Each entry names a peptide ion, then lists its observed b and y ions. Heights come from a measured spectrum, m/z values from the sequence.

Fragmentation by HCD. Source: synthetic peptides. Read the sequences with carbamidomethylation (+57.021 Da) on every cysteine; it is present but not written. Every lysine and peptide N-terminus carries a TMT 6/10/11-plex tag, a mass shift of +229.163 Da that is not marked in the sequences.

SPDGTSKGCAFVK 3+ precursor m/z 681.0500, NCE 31
317.202	519	b1
376.276	240	y1
475.344	90	y2
529.282	599	b3
566.324	130	b7++
594.835	70	b8++
622.413	110	y3
634.383	40	y7++
674.850	110	b9++
677.899	80	y8++
693.450	90	y4
710.369	130	b10++
728.423	30	y9++
756.934	999	y10++
774.383	20	b6
783.903	210	b11++
814.448	50	y11++
833.437	180	b12++
853.480	60	y5
862.974	959	y12++
910.502	110	y6

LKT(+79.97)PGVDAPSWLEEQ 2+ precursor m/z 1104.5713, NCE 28
147.076	120	y1
343.254	170	b1
405.162	50	y3
518.246	130	y4
625.352	280	b7++
660.870	220	b8++
700.512	200	b2
704.325	90	y5
752.912	70	b10++
845.952	210	b11++
881.526	70	b3
888.410	480	y7
902.494	609	b12++
959.447	529	y8
967.015	819	b13++
1031.537	999	b14++
1134.669	160	b6
1249.696	659	b7
1320.733	260	b8
1327.616	599	y12

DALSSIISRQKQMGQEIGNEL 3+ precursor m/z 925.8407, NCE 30
132.102	105	y1
261.145	105	y2
345.197	999	b1
375.187	105	y3
416.234	526	b2
432.209	105	y4
529.318	368	b3
545.293	210	y5
586.845	315	b9++
616.350	105	b4
650.875	105	b10++
703.382	263	b5
816.466	368	b6
829.504	263	b11++
880.470	105	y13++
893.533	631	b12++
929.551	315	b7
959.053	263	b13++
980.528	105	y15++
987.564	263	b14++
1037.070	105	y16++
1051.593	368	b15++
1080.586	158	y17++
1116.115	894	b16++
1124.102	315	y18++
1172.684	368	b9
1180.644	263	y19++
1201.167	158	b18++
1216.162	315	y20++
1258.189	105	b19++

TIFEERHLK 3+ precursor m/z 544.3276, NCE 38
313.713	240	y3++
331.218	170	b1
376.276	739	y1
391.764	310	y4++
444.302	200	b2
456.285	999	y5++
489.360	420	y2
503.282	380	b6++
520.806	50	y6++
571.811	70	b7++
591.370	220	b3
594.340	100	y7++
626.419	400	y3
628.353	50	b8++
650.882	160	y8++
720.413	490	b4
849.456	150	b5

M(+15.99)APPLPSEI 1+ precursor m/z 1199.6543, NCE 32
261.145	10	y2
377.206	220	b1
445.229	200	y4
448.243	380	b2
545.295	90	b3
558.313	10	y5
655.366	60	y6
752.419	999	y7
755.432	260	b5
823.456	60	y8
939.517	10	b7
1068.560	30	b8

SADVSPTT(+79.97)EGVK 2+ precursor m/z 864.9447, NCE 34
317.202	120	b1
376.276	999	y1
388.239	140	b2
475.344	90	y2
503.266	989	b3
532.366	320	y3
602.335	410	b4
661.408	270	y4
689.367	519	b5
786.419	110	b6
887.467	60	b7
1040.523	50	y7
1226.623	50	y9

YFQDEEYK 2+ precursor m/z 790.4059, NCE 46
376.276	320	y1
393.234	999	b1
539.339	220	y2
540.302	280	b2
668.361	210	b3
783.387	480	b4
797.424	70	y4
912.430	150	b5
1041.473	60	b6

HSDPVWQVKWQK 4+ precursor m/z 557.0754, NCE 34
184.118	20	b1++
227.634	20	b2++
285.148	490	b3++
333.674	350	b4++
345.710	20	y3++
367.229	100	b1
376.276	310	y1
383.208	140	b5++
454.261	90	b2
476.248	120	b6++
487.631	20	y7+++
504.334	190	y2
524.339	659	y4++
540.277	110	b7++
553.005	10	y9+++
569.288	999	b3
573.874	689	y5++
589.811	20	b8++
637.903	639	y6++
666.341	170	b4
690.414	220	y3
730.943	949	y7++
765.409	460	b5
768.440	30	b9++
780.477	30	y8++
829.003	70	y9++
951.489	40	b6
1047.672	10	y4
1079.547	10	b7

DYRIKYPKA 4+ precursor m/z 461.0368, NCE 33
332.684	21	b3++
345.197	446	b1
447.313	21	y2
499.650	999	y8+++
532.847	42	y5++
544.366	128	y3
589.389	42	y6++

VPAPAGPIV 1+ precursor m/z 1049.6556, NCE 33
231.170	10	y2
328.223	140	y3
329.239	839	b1
385.245	140	y4
426.291	110	b2
456.282	30	y5
497.328	569	b3
553.334	999	y6
594.381	20	b4
624.372	100	y7
665.418	170	b5
721.424	569	y8
722.440	180	b6
932.577	60	b8

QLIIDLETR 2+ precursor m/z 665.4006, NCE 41
175.119	509	y1
276.167	999	y2
358.229	759	b1
405.209	50	y3
471.313	669	b2
518.293	839	y4
584.397	500	b3
633.320	70	y5
697.481	120	b4
746.404	90	y6
812.508	709	b5
859.488	120	y7
925.592	60	b6
972.572	120	y8
1054.635	60	b7

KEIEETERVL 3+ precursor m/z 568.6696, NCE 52
132.102	120	y1
231.170	230	y2
294.218	190	b1++
358.739	999	b2++
387.271	320	y3
415.281	330	b3++
479.802	549	b4++
516.314	80	y4
544.324	350	b5++
587.428	40	b1
594.847	40	b6++
617.362	100	y5
659.369	30	b7++
716.471	60	b2
746.404	80	y6
875.447	70	y7
958.597	30	b4
988.531	70	y8
1087.640	20	b5
1117.573	40	y9

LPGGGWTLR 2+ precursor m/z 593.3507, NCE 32
175.119	160	y1
288.203	10	y2
343.254	699	b1
422.227	40	y8++
554.350	10	b4
575.330	10	y4
611.371	50	b5
689.373	20	y6
746.394	40	y7
797.451	50	b6
843.447	999	y8
898.498	90	b7
1011.582	50	b8

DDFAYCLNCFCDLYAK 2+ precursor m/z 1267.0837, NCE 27
345.197	410	b1
376.276	709	y1
447.313	669	y2
460.224	999	b2
607.292	360	b3
610.376	440	y3
678.330	559	b4
723.460	939	y4
838.487	170	y5
841.393	539	b5
998.518	200	y6
1001.424	270	b6
1114.508	330	b7
1145.586	180	y7
1228.551	160	b8
1305.617	150	y8
1388.581	70	b9
1419.660	140	y9
1532.744	70	y10
1535.650	30	b10
1692.775	90	y11
1810.707	60	b12
1855.838	40	y12
1923.791	40	b13